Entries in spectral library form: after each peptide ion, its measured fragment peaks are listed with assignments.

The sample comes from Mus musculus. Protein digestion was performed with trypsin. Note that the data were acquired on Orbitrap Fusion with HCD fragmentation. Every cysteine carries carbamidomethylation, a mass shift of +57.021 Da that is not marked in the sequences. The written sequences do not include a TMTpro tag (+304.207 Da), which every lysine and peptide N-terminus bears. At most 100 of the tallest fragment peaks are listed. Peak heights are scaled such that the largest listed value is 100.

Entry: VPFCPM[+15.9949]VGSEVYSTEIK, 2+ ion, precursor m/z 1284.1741
m/z 106.500 I 2.53
m/z 108.216 I 2.79
m/z 112.937 I 2.69
m/z 113.720 I 2.75
m/z 120.130 I 3.46
m/z 120.209 I 3.32
m/z 121.486 I 3.26
m/z 121.857 I 3.19
m/z 138.056 I 9.09
m/z 139.020 I 3.29
m/z 168.066 I 6.33
m/z 173.492 I 15.27
m/z 173.502 I 100.00
m/z 183.089 I 3.56
m/z 189.162 I 3.97
m/z 194.880 I 3.82
m/z 199.125 I 4.04
m/z 214.117 I 5.62
m/z 221.759 I 3.91
m/z 223.385 I 4.43
m/z 226.151 I 5.56
m/z 228.950 I 4.16
m/z 230.171 I 8.10
m/z 254.369 I 5.00
m/z 305.216 I 12.81 annotation whole tag
m/z 368.564 I 5.04
m/z 376.289 I 24.02 annotation a1
m/z 381.055 I 4.91
m/z 404.285 I 52.34 annotation b1
m/z 405.159 I 13.12 annotation int PFC
m/z 431.749 I 4.84
m/z 451.322 I 22.35 annotation y1
m/z 476.889 I 5.23
m/z 476.938 I 10.06
m/z 476.975 I 8.72
m/z 536.610 I 4.61
m/z 551.645 I 4.81
m/z 564.407 I 8.14 annotation y2
m/z 686.107 I 4.97
m/z 794.498 I 6.49 annotation y4
m/z 808.436 I 9.35 annotation b4
m/z 881.532 I 6.58 annotation y5
m/z 1001.093 I 5.10
m/z 1044.590 I 10.15 annotation y6
m/z 1061.863 I 5.67
m/z 1143.655 I 6.49 annotation y7
m/z 1252.179 I 8.59 annotation prec-CH4SO++
m/z 1848.388 I 7.59
Probability: 99%

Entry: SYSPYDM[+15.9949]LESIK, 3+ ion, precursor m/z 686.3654
m/z 101.072 I 2.93
m/z 102.056 I 4.74 annotation imm E
m/z 110.072 I 6.43
m/z 120.082 I 5.81
m/z 136.077 I 6.46 annotation imm Y
m/z 159.093 I 2.66
m/z 166.054 I 5.41
m/z 171.077 I 2.41
m/z 173.129 I 3.32
m/z 173.496 I 21.91
m/z 173.505 I 12.52
m/z 175.119 I 2.56
m/z 177.212 I 2.36
m/z 182.046 I 5.79
m/z 197.130 I 3.72
m/z 199.073 I 2.65 annotation int ES-H2O
m/z 217.083 I 2.53 annotation int ES
m/z 230.172 I 8.69
m/z 232.178 I 3.76
m/z 233.132 I 9.06 annotation int PY-CO
m/z 243.136 I 2.49 annotation int LE
m/z 261.127 I 3.73 annotation int PY
m/z 263.071 I 13.59 annotation int DM[+15.9949]
m/z 305.217 I 10.58 annotation whole tag
m/z 312.157 I 4.49
m/z 312.674 I 3.19
m/z 320.692 I 3.04
m/z 334.690 I 2.32
m/z 348.159 I 3.21 annotation int YSP
m/z 351.104 I 2.78
m/z 351.820 I 2.50
m/z 360.141 I 2.65
m/z 361.199 I 6.76
m/z 362.212 I 2.90
m/z 370.202 I 3.64
m/z 376.153 I 44.09 annotation int PYD
m/z 376.252 I 3.03
m/z 388.287 I 3.63
m/z 392.250 I 10.86 annotation b1
m/z 418.302 I 4.14
m/z 426.067 I 2.63
m/z 437.736 I 3.09
m/z 450.319 I 5.47
m/z 451.324 I 100.00 annotation y1
m/z 453.956 I 2.50
m/z 459.191 I 4.60
m/z 469.646 I 2.45
m/z 476.613 I 3.68
m/z 500.245 I 8.12
m/z 509.251 I 8.67
m/z 522.359 I 3.81
m/z 523.190 I 12.51 annotation int PYDM[+15.9949]
m/z 527.319 I 3.31 annotation a2
m/z 538.357 I 6.32
m/z 555.314 I 22.71 annotation b2
m/z 564.409 I 21.58 annotation y2
m/z 567.319 I 5.58
m/z 573.762 I 6.45
m/z 582.767 I 10.03
m/z 584.308 I 7.61
m/z 587.336 I 2.64
m/z 593.315 I 3.96
m/z 602.833 I 3.19
m/z 607.310 I 6.09
m/z 614.352 I 9.03 annotation a3
m/z 618.412 I 2.85
m/z 624.336 I 23.99 annotation b3-H2O
m/z 641.345 I 9.38
m/z 642.347 I 89.65 annotation b3
m/z 645.429 I 5.77
m/z 650.437 I 4.80
m/z 651.441 I 49.49 annotation y3
m/z 653.946 I 8.14
m/z 654.373 I 13.70
m/z 671.831 I 5.32
m/z 680.398 I 6.79
m/z 706.344 I 3.59
m/z 761.469 I 2.94
m/z 762.474 I 9.84 annotation y4-H2O
m/z 780.483 I 28.30 annotation y4
m/z 829.496 I 9.42
m/z 840.433 I 2.76
m/z 850.456 I 4.04
m/z 874.469 I 9.90 annotation a5
m/z 893.571 I 9.09 annotation y5
m/z 902.463 I 23.41 annotation b5
m/z 911.334 I 3.43
m/z 947.983 I 4.78
m/z 949.985 I 5.76
m/z 958.544 I 3.34
m/z 963.541 I 5.16
m/z 999.482 I 4.33 annotation b6-H2O
m/z 1016.491 I 4.57
m/z 1017.491 I 37.60 annotation b6
m/z 1100.531 I 4.44 annotation b7-CH4SO
m/z 1121.235 I 2.88
m/z 1164.527 I 15.64 annotation b7
m/z 1214.738 I 3.62
m/z 1467.334 I 3.41
m/z 1705.559 I 3.05
Probability: 99%